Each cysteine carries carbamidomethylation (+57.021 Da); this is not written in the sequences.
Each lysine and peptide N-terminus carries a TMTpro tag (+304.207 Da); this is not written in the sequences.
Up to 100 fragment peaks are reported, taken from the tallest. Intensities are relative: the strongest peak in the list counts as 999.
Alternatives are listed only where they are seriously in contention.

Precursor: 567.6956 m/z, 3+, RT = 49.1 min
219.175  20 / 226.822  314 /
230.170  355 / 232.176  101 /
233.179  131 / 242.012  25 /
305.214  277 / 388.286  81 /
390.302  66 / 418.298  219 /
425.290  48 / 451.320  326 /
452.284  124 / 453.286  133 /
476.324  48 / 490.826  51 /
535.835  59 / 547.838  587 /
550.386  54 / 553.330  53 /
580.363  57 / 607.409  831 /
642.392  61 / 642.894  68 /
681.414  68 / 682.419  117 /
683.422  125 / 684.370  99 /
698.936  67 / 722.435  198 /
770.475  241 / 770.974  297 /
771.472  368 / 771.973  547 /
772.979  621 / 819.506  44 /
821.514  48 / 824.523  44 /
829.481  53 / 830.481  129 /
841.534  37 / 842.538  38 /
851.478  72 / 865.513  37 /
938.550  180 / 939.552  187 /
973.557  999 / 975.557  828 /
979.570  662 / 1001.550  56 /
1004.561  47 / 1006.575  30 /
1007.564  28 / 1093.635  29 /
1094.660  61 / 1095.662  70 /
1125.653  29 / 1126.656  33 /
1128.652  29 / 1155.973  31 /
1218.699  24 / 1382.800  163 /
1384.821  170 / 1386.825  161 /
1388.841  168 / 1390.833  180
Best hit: LKEN[Deamidated]GVK
Estimated probability: 85%
Not ruled out: IKEN[Deamidated]GVK (confidence 10%)
Modified residues: deamidation on N4
Molecular formula: C58[13C]21H136N12[15N]6O21
Monoisotopic mass: 1700.0654 Da
Precursor mass error: -0.3 ppm
Matched intensity: 25%
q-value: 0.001
Neutral mass: 1700.065 Da
Stretches of unproven order: none
Ions assigned (best match): 607.41: y3, 547.84: b4++, 451.32: y1, 305.21: whole tag, 418.30: b1, 722.44: y4, 851.48: y5, 1095.66: b4 iso1, 642.89: y6++ iso1, 390.30: a1, 642.39: y6++, 1094.66: b4, 550.39: y2

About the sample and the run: Digestion was done with trypsin. The data come from Orbitrap Fusion Lumos.